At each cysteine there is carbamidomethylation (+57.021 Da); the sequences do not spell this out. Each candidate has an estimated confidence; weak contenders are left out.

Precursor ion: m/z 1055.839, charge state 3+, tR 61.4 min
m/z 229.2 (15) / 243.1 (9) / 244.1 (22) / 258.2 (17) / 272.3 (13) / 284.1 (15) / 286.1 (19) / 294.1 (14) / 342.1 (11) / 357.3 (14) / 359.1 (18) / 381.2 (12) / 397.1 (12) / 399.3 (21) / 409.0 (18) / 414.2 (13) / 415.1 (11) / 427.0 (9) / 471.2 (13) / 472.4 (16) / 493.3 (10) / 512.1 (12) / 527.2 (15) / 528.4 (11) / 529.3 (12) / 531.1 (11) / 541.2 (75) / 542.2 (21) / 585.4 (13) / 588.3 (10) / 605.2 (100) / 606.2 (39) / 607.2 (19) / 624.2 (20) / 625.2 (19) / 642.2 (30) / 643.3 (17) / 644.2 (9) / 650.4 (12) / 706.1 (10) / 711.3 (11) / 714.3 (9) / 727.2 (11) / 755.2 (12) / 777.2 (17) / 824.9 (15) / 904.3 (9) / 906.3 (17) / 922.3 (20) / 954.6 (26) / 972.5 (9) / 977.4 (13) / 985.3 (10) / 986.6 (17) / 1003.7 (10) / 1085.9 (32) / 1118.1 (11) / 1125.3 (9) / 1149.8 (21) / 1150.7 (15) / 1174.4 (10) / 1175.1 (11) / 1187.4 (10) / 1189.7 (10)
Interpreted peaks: 605.2 is y5, 777.2 is y7, 985.3 is y9, 493.3 is y9++, 512.1 is y14+++, 1003.7 is y19++, 1149.8 is y21++, 284.1 is b3, 399.3 is b4, 527.2 is b5, 642.2 is b6, 755.2 is b7, 381.2 is b4-H2O, 624.2 is b6-H2O, 606.2 is y5 isotope, 643.3 is b6 isotope
Leading candidate: IGLDQDILEYVTSANIACGFHAGDPSVM[Oxidation]R
Conf.: 0.90
Formula: C136H213N37O46S2; Intensity explained: 33%; Bond coverage: 11 of 28; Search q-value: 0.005; Protein's organism: Bacillus subtilis; Neutral mass: 3164.495 Da

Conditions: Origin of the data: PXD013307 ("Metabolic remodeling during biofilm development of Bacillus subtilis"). Organism(s): Bacillus subtilis subsp. subtilis NCIB 3610 = ATCC 6051 = DSM 10. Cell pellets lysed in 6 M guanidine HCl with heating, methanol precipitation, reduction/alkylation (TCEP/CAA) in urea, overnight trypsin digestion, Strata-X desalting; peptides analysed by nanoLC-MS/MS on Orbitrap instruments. Sample details: strain: NCIB 3610; material: pellicle biofilm cells; time: 32 h. Enzymatic digestion was performed using trypsin. Fragmentation by HCD. Expect fragment mass errors of up to 0.5 m/z.